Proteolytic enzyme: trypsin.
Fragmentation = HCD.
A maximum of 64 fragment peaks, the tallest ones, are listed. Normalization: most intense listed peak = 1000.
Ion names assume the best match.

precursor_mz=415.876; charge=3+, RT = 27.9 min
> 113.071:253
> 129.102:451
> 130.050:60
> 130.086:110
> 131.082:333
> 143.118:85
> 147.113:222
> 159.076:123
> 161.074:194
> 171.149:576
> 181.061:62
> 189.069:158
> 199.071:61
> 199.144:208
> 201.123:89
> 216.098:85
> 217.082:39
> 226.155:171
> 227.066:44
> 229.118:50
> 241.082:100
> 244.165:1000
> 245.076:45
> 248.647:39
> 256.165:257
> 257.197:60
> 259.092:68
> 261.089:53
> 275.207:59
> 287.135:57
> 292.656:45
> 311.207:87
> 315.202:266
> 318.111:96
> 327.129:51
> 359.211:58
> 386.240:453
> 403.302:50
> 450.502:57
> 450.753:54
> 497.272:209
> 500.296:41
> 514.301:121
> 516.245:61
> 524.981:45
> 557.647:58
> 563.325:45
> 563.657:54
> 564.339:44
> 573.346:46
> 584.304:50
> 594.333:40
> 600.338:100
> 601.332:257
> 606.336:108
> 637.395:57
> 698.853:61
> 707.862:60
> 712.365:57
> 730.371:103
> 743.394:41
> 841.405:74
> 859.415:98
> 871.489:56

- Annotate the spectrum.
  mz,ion
147.113,y1 +K
244.165,y2 +P
315.202,y3 +A
386.240,y4 +A
514.301,y5 +Q
601.332,y6 +S
730.371,y7 +E
859.415,y8 +E
199.144,b2 +VV
256.165,b3 +G
516.245,b5 +ME
129.102,y1-H2O
130.086,y1-NH3
226.155,y2-H2O
497.272,y5-NH3
584.304,y6-NH3
292.656,y6-NH3++
712.365,y7-H2O
841.405,y8-H2O
171.149,a2
161.074,int(GM-CO)
189.069,int(GM)
199.071,int(ES-H2O)
216.098,int(SQ)
217.082,int(ES)
241.082,int(EE-H2O)
259.092,int(EE)
261.089,int(ME)
287.135,int(SQA)
318.111,int(GME)

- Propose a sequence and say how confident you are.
  VVGMEESQAAPK
Conf.: confident